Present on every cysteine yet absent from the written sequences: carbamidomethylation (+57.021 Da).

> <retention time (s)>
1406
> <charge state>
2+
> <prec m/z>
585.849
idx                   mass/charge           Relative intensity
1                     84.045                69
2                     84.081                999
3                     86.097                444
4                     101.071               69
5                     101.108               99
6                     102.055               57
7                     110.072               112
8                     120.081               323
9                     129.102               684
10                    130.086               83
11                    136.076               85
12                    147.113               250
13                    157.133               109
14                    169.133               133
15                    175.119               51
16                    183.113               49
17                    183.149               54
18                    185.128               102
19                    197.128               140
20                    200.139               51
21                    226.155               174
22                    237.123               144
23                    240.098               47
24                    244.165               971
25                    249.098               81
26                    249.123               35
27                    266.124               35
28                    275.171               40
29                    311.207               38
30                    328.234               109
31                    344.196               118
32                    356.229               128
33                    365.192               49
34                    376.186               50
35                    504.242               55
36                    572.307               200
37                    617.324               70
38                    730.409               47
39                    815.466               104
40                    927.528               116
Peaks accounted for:
Imm-K-NH3: 84.081
y2: 244.165
y1-H2O: 129.102
Imm-L/I: 86.097
Imm-F: 120.081
y1: 147.113
internal PVFID: 572.307
y2-H2O: 226.155
b4: 356.229
internal PVF: 344.196
b9: 927.528
a4: 328.234
y7: 815.466
a1: 101.108
y1-NH3: 130.086
b2: 200.139
internal FID: 376.186
b2-NH3: 183.113
Suggested sequence: KAGVPVFIDPK [90%]
Explained intensity: 75%
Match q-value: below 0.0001
Protein: Bifunctional protein HldE (hldE, B6ELZ7)
Position in protein: 169-179
Order taken from the database: K1-A2, G3-V4, P5-D9

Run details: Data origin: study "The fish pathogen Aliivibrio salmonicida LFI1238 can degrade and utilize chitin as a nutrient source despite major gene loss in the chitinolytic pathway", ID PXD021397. organism=Aliivibrio salmonicida LFI1238. Recorded for this sample: strain: LFI1238; medium: minimal medium with 1% beta-chitin as sole carbon source; time: mid-exponential phase. Cleavage enzyme: trypsin. Instrument: Q Exactive, HCD.